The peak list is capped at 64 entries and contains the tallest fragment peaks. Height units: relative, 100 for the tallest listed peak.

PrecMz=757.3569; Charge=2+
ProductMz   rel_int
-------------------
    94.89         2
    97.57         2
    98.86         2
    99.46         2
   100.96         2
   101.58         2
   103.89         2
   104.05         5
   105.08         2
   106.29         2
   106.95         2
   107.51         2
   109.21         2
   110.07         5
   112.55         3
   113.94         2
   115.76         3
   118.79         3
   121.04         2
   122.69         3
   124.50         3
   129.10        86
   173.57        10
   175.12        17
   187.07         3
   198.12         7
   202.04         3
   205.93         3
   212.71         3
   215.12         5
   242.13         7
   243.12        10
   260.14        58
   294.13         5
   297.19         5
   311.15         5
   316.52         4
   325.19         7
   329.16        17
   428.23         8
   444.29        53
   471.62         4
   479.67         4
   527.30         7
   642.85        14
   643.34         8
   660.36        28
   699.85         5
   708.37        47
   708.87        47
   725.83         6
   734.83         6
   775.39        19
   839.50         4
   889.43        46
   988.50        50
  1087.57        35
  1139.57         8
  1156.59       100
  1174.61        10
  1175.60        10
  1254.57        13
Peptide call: MKS[Phospho]VVNDTDGIVR
Probability correct: 99%
Mods: phosphorylation on S3; Calculated mass: 1512.7007 Da; Mass error: -1.0 ppm; Explained intensity: 70%; Backbone bonds with an ion: 8 of 12
Annotated peaks: imm M = 104.05, y_1 = 175.12, b_2-H2O = 242.13, b_2-NH3 = 243.12, b_2 = 260.14, b_3-H3PO4 = 329.16, b_4-H3PO4 = 428.23, y_4 = 444.29, b_5-H3PO4 = 527.30, y_12-H3PO4++ = 642.85, y_6-NH3 = 643.34, y_6 = 660.36, p-H3PO4++ = 708.37, p-H3PO4++ 13C = 708.87, y_7 = 775.39, y_8 = 889.43, y_9 = 988.50, y_10 = 1087.57, y_11-H3PO4 = 1156.59, y_11 = 1254.57

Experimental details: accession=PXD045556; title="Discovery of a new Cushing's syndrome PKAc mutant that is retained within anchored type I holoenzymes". The study covers Escherichia coli and Homo sapiens. Sample details: material: purified recombinant PKA catalytic subunit; genotype: PKAc W196G; method: nano-LC C18, Orbitrap Fusion, HCD DDA.